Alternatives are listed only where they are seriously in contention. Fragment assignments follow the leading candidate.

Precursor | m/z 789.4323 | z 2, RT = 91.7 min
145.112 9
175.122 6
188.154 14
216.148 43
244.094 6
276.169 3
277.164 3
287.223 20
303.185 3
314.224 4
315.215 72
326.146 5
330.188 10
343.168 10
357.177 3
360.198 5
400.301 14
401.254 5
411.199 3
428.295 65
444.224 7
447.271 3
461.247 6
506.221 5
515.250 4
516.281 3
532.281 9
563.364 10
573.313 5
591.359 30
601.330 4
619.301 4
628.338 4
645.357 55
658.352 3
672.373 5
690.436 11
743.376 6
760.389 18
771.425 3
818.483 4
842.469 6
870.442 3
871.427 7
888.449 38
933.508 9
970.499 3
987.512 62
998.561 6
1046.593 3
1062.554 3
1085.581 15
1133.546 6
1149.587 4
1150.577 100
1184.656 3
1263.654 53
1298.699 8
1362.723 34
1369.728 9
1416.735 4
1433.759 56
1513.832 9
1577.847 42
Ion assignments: y1 at 175.122; y3 at 360.198; y4 at 461.247; y5 at 532.281; y6 at 645.357; y7 at 760.389; y8 at 888.449; y9 at 987.512; y10 at 1150.577; y11 at 1263.654; y12 at 1362.723; b1 at 216.148; b2 at 315.215; b3 at 428.295; b4 at 591.359; b5 at 690.436; b6 at 818.483; b7 at 933.508; b8 at 1046.593; y3-NH3 at 343.168; y4-NH3 at 444.224; y5-NH3 at 515.250; y6-NH3 at 628.338; y7-NH3 at 743.376; y8-H2O at 870.442; y8-NH3 at 871.427; y9-NH3 at 970.499; y10-NH3 at 1133.546; a1 at 188.154; a2 at 287.223; a3 at 400.301; a4 at 563.364; int(QDL) at 357.177; int(YVQD) at 506.221
Best match: [iTRAQ4plex]-AVIYVQDLATGQR
Est. probability: 0.99
Competing matches: none
Elemental formula: C67[13C]3H116N19[15N]O21 | Monoisotopic mass: 1576.8695 Da | Precursor error: -12.3 ppm | Backbone bonds with an ion: 11 of 12 | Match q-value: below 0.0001 | Source protein: Tol-Pal system protein TolB (tolB, B7J3G8) | Protein's organism: Acidithiobacillus ferrooxidans | Stretches of unproven order: G11-Q12

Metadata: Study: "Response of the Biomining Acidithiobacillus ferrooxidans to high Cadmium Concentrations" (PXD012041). Sample from Acidithiobacillus ferrooxidans ATCC 53993. Experimental condition: strain: ATCC 53993; material: cells; itraq mix: control (114), adapted to 100 mM CdSO4 (115), 60 min shock in 75 mM CdSO4 (116). Digestion of the proteins employed trypsin. The peptides were measured on TripleTOF 5600.